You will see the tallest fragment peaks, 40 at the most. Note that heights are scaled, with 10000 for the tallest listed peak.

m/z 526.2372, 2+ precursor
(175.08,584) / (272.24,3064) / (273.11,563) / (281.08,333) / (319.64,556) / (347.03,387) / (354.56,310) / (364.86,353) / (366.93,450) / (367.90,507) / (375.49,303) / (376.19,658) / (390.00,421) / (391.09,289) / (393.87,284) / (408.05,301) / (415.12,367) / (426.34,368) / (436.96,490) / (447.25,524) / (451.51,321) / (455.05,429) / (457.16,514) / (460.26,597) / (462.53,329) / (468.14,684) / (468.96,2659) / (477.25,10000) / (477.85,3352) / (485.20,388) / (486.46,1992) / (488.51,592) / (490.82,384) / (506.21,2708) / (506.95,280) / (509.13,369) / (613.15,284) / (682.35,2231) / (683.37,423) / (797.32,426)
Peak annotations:
mz,ion
175.08,y1 +R
272.24,y2 +P
485.20,b4
613.15,b5 +Q
468.96,y4-H3PO4
797.32,y7-H3PO4
468.14,b4-NH3
682.35,b6-H3PO4
477.25,precursor-H3PO4++
683.37,b6-H3PO4 13C
Shortlist:
  RAQEQS(+79.97)PR 80%
  RVNS(+79.97)QDPR 15%
Precursor neutral mass: 1050.460 Da

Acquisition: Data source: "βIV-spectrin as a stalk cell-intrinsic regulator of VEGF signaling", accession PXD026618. Species: Mus musculus. The sample: material: endothelial cells; extract: phosphopeptide enrichment, Fe-NTA. The instrument was Orbitrap Fusion Lumos. Fragments were measured at unit resolution, so match them within 0.5 m/z.